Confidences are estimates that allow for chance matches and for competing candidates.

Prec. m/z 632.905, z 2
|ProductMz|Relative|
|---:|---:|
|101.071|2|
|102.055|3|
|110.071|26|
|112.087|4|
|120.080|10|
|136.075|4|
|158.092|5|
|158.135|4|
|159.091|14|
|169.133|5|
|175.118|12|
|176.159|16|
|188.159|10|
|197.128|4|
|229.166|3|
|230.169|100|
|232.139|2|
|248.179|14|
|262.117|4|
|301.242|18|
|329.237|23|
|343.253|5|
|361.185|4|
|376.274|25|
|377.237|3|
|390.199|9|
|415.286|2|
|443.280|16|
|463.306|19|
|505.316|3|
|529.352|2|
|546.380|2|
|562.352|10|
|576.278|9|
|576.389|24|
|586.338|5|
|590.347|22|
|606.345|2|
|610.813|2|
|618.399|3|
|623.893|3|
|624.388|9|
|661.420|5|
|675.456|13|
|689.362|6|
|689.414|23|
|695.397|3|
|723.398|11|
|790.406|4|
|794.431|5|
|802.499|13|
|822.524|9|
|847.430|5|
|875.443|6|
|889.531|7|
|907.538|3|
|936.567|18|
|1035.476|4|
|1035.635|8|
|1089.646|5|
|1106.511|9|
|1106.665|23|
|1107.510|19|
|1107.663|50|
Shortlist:
1) [TMT6plex]-VNFVLSK[TMT6plex] | 0.99
Molecular formula: C54[13C]8H103N11[15N]2O14
Monoisotopic mass: 1263.7957 Da
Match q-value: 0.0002
Neutral mass: 1263.795 Da
Order taken from the database: none
Peak assignments:
376.274,y1
463.306,y2
576.389,y3
675.456,y4
822.524,y5
936.567,y6
329.237,b1
443.280,b2
590.347,b3
689.414,b4
802.499,b5
889.531,b6
301.242,a1
415.286,a2
562.352,a3
661.420,a4
623.893,parent-H2O++
624.388,parent-NH3++
361.185,int. NFV
120.080,imm. F
230.169,tag ion

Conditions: This one is from Nematostella vectensis. Conditions of this sample: material: decellularized mesoglea (extracellular matrix). For digestion, trypsin was used. The peptides were measured on Q Exactive.